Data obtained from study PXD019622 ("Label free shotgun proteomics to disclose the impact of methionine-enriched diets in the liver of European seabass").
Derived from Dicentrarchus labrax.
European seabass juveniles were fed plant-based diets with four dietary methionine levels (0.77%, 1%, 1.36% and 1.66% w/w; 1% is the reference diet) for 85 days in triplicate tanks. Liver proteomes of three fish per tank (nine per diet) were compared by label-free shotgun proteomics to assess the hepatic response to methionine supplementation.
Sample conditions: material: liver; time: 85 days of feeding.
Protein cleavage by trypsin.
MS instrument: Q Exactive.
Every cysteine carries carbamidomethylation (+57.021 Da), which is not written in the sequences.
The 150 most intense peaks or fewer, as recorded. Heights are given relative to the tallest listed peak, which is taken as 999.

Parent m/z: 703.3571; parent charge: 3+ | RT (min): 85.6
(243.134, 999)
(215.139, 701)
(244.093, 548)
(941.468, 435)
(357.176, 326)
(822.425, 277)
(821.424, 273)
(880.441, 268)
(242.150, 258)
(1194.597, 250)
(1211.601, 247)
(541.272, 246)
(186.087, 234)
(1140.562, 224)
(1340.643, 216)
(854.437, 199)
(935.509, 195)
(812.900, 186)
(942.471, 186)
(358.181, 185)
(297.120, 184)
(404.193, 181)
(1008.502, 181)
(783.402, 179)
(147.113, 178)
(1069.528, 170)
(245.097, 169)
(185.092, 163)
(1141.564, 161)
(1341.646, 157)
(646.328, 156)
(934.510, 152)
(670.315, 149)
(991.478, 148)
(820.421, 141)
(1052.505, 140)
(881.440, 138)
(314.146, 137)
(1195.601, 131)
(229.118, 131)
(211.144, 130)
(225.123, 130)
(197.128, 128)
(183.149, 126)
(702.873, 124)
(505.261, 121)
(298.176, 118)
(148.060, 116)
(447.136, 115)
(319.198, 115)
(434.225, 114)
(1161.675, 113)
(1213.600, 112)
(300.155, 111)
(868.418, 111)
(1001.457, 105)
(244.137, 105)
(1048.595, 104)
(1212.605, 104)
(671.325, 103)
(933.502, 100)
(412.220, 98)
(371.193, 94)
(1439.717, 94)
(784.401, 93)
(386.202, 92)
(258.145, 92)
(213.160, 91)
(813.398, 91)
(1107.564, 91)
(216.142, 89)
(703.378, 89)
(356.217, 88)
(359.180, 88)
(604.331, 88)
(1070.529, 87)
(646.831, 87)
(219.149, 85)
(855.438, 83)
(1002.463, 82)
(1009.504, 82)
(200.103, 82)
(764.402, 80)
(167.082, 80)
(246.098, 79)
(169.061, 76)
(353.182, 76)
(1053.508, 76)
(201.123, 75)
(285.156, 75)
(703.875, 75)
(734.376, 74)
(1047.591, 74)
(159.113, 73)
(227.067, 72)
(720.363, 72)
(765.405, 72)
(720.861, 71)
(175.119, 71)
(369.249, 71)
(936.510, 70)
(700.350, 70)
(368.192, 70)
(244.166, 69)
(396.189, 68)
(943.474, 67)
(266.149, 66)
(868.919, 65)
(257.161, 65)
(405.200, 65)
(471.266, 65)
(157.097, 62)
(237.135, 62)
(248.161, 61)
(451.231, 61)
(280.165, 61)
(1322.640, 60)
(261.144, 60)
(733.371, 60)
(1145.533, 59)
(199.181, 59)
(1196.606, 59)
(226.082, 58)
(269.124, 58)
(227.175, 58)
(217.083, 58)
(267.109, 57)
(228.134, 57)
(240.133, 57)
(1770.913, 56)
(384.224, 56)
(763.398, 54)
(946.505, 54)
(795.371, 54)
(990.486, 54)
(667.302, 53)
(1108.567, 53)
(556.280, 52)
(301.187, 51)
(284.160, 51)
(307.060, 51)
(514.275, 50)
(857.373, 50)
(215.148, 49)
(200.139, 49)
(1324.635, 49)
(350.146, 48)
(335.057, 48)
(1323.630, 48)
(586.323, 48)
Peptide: LELQGQVEAAQSALEHEQK
Probability correct: 99%
Modifications: none
Calculated mass: 2107.0546 Da
Intensity explained: 44%
Backbone bonds with an ion: 14 of 18
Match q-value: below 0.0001
From protein: Early endosome antigen 1 (eea1, A0A8C4NWS6)
Position in protein: 1162-1180
Measured neutral mass: 2107.049 Da
Order not shown by the fragments: L1-E2, G5-Q6, H16-Q18
Fragment matches:
243.13,b2
215.14,a2
941.47,y8
357.18,QVE internal
880.44,b8-17
1211.60,y11
541.27,y4
1140.56,y10
1340.64,y12
854.44,y7
812.90,y15(2+)
942.47,y8 13C
783.40,y6
147.11,y1
1069.53,y9
1141.56,y10 13C
1341.65,y12 13C
670.32,y5
1052.51,y9-17
881.44,b8-17 13C
314.15,QGQ internal
225.12,b2-18
1213.60,y11 13C2
300.16,VEA internal
868.42,y16-17(2+)
244.14,b2 13C
1212.61,y11 13C
671.33,y5 13C
371.19,ELQ internal
1439.72,y13
784.40,y6 13C
386.20,y3-18
258.15,y2-17
813.40,y15(2+) 13C
216.14,a2 13C
356.22,b3
1070.53,y9 13C
855.44,y7 13C
353.18,ELQ-18 internal
1053.51,y9-17 13C
285.16,GQV internal
720.36,y13(2+)
720.86,y13(2+) 13C
943.47,y8 13C2
868.92,y16-17(2+) 13C
257.16,y2-18
451.23,ALEH internal
1322.64,y12-18
Apparently also in the isolation window: LPSVQFEVADATK [z=2] - b2 211.14, y2 248.16, b3 298.18, y3 319.20, y4 434.23, y5 505.26, y6 604.33, y7 733.37, y9 1008.50, y10 1107.56, y11 1194.60